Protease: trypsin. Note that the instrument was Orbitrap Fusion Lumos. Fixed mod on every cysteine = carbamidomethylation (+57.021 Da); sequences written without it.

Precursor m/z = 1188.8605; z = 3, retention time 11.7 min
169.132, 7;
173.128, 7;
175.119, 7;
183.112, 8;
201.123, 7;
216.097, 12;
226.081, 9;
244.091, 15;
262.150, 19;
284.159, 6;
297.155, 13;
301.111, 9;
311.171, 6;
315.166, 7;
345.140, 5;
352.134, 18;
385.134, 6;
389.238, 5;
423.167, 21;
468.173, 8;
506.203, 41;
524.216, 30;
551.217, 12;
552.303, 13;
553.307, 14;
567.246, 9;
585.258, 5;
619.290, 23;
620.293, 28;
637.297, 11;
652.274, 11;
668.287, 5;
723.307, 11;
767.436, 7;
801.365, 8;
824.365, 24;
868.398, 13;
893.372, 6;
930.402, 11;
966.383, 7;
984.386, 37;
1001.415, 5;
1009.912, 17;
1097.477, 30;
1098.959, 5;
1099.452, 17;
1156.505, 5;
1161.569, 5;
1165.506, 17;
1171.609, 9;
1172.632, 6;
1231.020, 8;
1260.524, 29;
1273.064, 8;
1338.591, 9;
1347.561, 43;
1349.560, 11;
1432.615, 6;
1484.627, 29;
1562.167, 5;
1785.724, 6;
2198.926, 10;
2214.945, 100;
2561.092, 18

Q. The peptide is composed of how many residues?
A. Number of residues: 32.

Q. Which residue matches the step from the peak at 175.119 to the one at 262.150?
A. A residue mass of 87.032, that of serine (S), matches the observed gap of 87.031.

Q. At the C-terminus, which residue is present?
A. Arginine (R)

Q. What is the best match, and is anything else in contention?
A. VTNEGTTSTLTMNPVSFGNEHSYLCTATCESR
Estimated confidence: 0.99

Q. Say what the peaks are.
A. 173.128 = a2 | 175.119 = y1 | 183.112 = b2-H2O | 201.123 = b2 | 216.097 = internal-TN | 226.081 = internal-NE-H2O | 244.091 = internal-NE | 262.150 = y2 | 284.159 = internal-PVS | 297.155 = b3-H2O | 311.171 = internal-NPV | 315.166 = b3 | 345.140 = internal-TNE | 524.216 = internal-SYLC | 551.217 = y4 | 585.258 = b6-NH3 | 652.274 = y5 | 723.307 = y6 | 824.365 = y7 | 966.383 = y8-H2O | 984.386 = y8 | 1001.415 = y17-NH3++ | 1009.912 = y17++ | 1097.477 = y9 | 1098.959 = y19-H2O++ | 1099.452 = y19-NH3++ | 1156.505 = y20-NH3++ | 1260.524 = y10 | 1347.561 = y11 | 1484.627 = y12 | 2214.945 = y19 | 2561.092 = y22